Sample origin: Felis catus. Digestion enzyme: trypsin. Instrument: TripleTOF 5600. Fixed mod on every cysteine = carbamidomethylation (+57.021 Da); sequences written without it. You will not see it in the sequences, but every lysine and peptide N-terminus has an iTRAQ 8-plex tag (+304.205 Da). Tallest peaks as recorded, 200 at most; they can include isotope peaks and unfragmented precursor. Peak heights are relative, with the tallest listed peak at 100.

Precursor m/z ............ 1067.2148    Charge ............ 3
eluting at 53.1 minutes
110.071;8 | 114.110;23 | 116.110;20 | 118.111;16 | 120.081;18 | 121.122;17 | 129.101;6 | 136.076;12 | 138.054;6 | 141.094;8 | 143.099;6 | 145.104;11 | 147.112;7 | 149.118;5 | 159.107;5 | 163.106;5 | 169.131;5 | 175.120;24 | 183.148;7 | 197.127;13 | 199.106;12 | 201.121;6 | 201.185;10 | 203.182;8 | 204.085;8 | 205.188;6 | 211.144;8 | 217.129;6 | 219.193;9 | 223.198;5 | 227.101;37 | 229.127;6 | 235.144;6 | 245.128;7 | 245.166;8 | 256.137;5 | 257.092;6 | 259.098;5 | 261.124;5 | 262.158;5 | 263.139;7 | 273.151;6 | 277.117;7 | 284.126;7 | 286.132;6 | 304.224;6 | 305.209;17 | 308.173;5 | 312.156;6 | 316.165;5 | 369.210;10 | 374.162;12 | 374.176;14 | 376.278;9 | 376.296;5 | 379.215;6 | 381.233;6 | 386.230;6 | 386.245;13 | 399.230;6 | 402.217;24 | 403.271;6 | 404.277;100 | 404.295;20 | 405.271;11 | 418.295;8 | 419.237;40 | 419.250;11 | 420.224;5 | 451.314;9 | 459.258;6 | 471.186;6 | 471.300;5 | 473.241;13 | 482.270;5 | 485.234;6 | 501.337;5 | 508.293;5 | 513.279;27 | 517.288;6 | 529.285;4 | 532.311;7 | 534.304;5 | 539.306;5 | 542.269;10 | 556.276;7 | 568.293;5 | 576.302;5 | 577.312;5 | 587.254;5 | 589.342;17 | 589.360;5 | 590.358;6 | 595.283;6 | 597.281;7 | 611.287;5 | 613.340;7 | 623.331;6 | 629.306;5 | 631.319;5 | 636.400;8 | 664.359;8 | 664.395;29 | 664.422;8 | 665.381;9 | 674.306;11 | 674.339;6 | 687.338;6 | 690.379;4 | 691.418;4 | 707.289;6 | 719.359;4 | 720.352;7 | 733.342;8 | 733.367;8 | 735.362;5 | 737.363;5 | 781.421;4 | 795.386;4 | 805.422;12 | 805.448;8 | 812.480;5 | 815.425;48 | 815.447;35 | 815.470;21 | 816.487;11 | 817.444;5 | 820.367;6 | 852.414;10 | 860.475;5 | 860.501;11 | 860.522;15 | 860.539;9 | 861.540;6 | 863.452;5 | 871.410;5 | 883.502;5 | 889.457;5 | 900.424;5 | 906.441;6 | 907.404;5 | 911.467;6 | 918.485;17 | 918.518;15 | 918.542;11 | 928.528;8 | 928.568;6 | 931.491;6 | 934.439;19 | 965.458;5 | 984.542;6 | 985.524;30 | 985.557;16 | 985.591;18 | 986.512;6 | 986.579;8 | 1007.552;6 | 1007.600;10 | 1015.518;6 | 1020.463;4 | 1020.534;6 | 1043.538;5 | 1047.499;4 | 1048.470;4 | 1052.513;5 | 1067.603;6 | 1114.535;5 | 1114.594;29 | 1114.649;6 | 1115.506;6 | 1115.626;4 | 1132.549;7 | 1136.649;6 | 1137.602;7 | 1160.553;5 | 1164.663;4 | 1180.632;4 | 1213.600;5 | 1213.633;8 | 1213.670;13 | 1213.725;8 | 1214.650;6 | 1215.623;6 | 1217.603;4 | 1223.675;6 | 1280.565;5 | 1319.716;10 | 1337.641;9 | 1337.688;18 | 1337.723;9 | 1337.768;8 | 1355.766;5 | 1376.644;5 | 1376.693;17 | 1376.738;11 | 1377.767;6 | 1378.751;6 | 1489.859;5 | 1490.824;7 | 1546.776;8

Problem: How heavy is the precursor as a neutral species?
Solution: The calculation (m/z − 1.00728) × 3 returns 3198.623 Da.

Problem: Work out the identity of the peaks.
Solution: 175.120: y1 +R | 419.237: y3 +PF | 589.342: y5 +GI | 815.447: y7 +PE | 928.528: y8 +L | 985.557: y9 +G | 1114.594: y10 +E | 1213.670: y11 +V | 1376.738: y12 +Y | 404.277: b1 +V | 501.337: b2 +P | 664.395: b3 +Y | 860.522: b5 +PV | 1007.600: b6 +F | 1136.649: b7 +E | 1223.675: b8 +S | 1337.688: b9 +N | 402.217: y3-17 | 1319.716: b9-18 | 1546.776: b11-17 | 636.400: a3 | 284.126: internal PEG | 473.241: internal PVFE | 136.076: Y immonium | 114.110: reporter | 116.110: reporter | 118.111: reporter | 121.122: reporter

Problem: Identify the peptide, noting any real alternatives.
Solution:
#1 VPYPVFESNPEFLYVEGLPEGIPFR: high, 99%